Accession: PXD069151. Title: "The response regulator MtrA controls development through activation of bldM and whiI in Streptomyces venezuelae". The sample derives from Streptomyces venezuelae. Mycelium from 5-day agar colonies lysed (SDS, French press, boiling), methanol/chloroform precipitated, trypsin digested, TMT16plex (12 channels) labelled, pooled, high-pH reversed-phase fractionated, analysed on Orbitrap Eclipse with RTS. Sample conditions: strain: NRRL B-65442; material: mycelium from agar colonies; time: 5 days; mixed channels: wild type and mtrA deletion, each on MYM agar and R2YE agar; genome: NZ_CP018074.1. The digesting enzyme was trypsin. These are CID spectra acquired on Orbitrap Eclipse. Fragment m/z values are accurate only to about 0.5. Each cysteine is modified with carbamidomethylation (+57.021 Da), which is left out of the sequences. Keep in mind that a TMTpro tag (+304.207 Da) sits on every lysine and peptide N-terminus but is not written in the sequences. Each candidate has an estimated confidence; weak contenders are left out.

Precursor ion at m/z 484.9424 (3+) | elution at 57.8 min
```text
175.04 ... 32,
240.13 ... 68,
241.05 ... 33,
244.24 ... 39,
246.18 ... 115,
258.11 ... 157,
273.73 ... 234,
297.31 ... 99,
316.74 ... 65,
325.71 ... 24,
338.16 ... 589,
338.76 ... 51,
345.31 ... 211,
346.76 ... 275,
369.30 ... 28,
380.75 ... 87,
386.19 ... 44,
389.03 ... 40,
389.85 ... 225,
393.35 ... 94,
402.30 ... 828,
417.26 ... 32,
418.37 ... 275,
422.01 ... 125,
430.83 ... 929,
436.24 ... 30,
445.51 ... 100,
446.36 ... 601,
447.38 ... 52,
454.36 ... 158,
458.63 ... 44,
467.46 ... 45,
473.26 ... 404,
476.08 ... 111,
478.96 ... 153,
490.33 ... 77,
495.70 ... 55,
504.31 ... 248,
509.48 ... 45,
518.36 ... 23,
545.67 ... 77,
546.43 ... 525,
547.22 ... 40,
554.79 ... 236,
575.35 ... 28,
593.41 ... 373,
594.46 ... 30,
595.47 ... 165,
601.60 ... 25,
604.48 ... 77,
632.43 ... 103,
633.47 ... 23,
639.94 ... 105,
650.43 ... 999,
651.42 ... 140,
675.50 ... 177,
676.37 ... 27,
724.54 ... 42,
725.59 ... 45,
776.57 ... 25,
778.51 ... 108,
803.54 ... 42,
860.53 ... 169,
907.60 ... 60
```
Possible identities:
  IQEQGFTVAR (99%)
Calculated monoisotopic mass: 1451.8057 Da | Error: -0.2 ppm | Bond coverage: 9 of 9 | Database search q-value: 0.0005 | Protein: Polysaccharide/chitin/xylan deacetylase (DEJ46_15410, A0A5P2ARU4) | Organism: Streptomyces venezuelae
Fragment ions: 246.18 [y2 +AR], 345.31 [y3 +V], 446.36 [y4 +T], 593.41 [y5 +F], 297.31 [y5 2+], 650.43 [y6 +G], 325.71 [y6 2+], 778.51 [y7 +Q], 389.85 [y7 2+], 907.60 [y8 +E], 454.36 [y8 2+], 418.37 [b1 +I], 546.43 [b2 +Q], 273.73 [b2 2+], 675.50 [b3 +E], 803.54 [b4 +Q], 402.30 [b4 2+], 860.53 [b5 +G], 430.83 [b5 2+], 504.31 [b6 2+ +F], 554.79 [b7 2+ +T], 604.48 [b8 2+ +V], 639.94 [b9 2+ +A], 575.35 [y5-H2O], 632.43 [y6-H2O], 380.75 [y7-H2O 2+], 445.51 [y8-H2O 2+], 422.01 [b5-H2O 2+], 595.47 [b8-H2O 2+], 478.96 [parent-H2O 3+], 447.38 [y4 13C], 594.46 [y5 13C], 633.47 [y6-H2O 13C], 651.42 [y6 13C], 676.37 [b3 13C]